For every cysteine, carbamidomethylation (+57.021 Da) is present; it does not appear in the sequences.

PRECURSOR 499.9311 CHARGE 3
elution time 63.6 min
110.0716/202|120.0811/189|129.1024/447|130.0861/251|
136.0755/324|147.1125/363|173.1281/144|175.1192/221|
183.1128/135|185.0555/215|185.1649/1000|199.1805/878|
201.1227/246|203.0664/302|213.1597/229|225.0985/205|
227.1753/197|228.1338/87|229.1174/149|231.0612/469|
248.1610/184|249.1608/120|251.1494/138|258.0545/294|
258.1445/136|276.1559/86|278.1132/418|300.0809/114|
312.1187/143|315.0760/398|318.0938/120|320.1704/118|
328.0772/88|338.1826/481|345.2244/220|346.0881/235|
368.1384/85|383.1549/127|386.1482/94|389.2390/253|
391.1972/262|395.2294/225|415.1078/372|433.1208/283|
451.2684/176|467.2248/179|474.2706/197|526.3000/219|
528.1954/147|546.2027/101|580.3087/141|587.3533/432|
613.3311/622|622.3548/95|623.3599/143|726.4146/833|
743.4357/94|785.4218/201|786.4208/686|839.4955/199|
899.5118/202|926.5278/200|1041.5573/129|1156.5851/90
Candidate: ILDDDSIISHLEK - 0.99
Monoisotopic mass: 1496.7722 Da; Bond coverage: 11 of 12; Source protein: Dynein heavy chain, cytoplasmic (DPMN_093307, A0A9D4R1R3); Location: 3975-3987; Species: Dreissena polymorpha; Observed mass: 1496.771 Da; Order not shown by the fragments: none
Labelled peaks:
147.1125	y1
276.1559	y2
389.2390	y3
526.3000	y4
613.3311	y5
726.4146	y6
839.4955	y7
926.5278	y8
1041.5573	y9
1156.5851	y10
227.1753	b2
129.1024	y1-H2O
130.0861	y1-NH3
258.1445	y2-H2O
199.1805	a2
300.0809	int DDS-H2O
318.0938	int DDS
320.1704	int ISH-H2O
338.1826	int ISH
346.0881	int DDD
433.1208	int DDDS
451.2684	int IISH
467.2248	int SHLE
110.0716	imm. H

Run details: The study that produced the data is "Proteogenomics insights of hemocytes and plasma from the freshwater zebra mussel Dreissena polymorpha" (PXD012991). The sample derives from Dreissena polymorpha. The peptides come from proteins digested with trypsin. The experiment used Q Exactive as its mass spectrometer.